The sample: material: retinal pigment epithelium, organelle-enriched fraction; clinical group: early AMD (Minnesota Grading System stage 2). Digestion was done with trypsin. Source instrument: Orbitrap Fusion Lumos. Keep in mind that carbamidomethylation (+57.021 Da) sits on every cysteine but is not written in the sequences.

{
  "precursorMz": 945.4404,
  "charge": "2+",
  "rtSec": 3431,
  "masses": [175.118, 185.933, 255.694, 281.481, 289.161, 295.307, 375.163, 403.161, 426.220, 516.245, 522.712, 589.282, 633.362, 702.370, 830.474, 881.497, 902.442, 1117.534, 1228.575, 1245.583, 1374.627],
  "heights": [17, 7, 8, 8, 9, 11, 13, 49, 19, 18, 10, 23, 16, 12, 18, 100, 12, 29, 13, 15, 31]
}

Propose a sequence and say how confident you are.
[-17.0265]-QQYIEQSQAEIYHNR - 0.99

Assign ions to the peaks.
403.161 (b3); 1374.627 (y11); 1117.534 (y9); 589.282 (y4); 426.220 (y3); 516.245 (b4); 175.118 (y1); 1245.583 (y10); 1228.575 (y10-NH3); 375.163 (a3); 702.370 (y5); 902.442 (y7); 289.161 (y2)

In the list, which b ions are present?
b3 and b4.

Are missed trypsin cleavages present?
No site was missed.